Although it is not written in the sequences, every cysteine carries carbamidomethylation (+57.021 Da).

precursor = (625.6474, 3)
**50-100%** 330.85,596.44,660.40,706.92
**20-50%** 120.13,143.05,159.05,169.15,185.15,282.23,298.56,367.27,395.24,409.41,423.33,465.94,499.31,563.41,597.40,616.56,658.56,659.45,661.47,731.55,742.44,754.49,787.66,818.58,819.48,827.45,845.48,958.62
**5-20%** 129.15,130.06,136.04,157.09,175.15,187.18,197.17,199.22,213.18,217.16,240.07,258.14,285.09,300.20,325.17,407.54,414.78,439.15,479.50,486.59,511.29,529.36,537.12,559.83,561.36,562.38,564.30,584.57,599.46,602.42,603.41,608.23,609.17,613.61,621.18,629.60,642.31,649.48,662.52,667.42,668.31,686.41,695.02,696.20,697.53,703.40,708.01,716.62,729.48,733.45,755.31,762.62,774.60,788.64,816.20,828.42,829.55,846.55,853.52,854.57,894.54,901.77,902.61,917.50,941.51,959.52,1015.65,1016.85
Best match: AAAANM[Oxidation]LWIVSAPPSGM[Oxidation]R
P(correct): 0.99
Molecular formula: C81H131N23O24S2
Error: +1.3 ppm
Share of listed intensity explained: 22%
From protein: MIR domain-containing protein (TGME49_228630, S8GFY7)
Order not fixed by the main ion series: A1-W8, P14-M17
Fragment ions: 175.15 [y1+], 330.85 [y6++], 529.36 [b10++ or b6-NH3+], 563.41 [y5+], 564.30 [y5+ isotope], 660.40 [y6+], 661.47 [y6+ isotope], 731.55 [y7+], 818.58 [y8+], 845.48 [b8+], 846.55 [b8+ isotope], 917.50 [y9+], 958.62 [b9+], 959.52 [b9+ isotope]

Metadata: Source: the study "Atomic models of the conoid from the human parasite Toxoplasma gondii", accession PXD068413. The sample was obtained from Toxoplasma gondii. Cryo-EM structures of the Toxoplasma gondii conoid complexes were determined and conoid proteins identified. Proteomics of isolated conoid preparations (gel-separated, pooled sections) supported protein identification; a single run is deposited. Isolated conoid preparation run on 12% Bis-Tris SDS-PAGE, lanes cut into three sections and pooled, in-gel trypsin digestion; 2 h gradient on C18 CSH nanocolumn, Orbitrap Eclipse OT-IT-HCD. Digestion of the proteins employed trypsin. The measurements were made on Orbitrap Eclipse. Low-resolution MS/MS; allow 0.5 m/z on fragment masses.